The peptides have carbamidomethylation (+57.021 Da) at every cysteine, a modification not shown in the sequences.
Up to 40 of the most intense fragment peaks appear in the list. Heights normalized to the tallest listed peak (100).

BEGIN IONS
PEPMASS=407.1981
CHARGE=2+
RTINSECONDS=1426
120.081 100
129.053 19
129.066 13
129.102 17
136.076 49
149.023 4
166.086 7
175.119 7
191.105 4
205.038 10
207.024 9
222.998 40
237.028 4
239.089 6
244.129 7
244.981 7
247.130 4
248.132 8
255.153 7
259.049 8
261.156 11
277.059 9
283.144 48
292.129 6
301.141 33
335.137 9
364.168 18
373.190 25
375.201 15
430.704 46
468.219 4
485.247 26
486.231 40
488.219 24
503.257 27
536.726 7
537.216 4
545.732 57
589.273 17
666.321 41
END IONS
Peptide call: FYQNNK
Assignment confidence: 98%
Other contenders: none found
Modified residues: none
Monoisotopic mass: 812.3817 Da
Explained intensity: 49%
Protein: Eukaryotic translation initiation factor 3 subunit M (EIF3M, Q7L2H7)
Residues: 255-260
Explained peaks: 120.081 = immonium F, 129.102 = y1-18, 136.076 = immonium Y, 244.129 = y2-17, 261.156 = y2, 283.144 = a2, 292.129 = int YQ, 375.201 = y3, 485.247 = y4-18, 486.231 = y4-17, 503.257 = y4, 666.321 = y5

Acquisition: Origin (species): Homo sapiens. Enzyme used for proteolysis: trypsin. Ion dissociation was performed by HCD.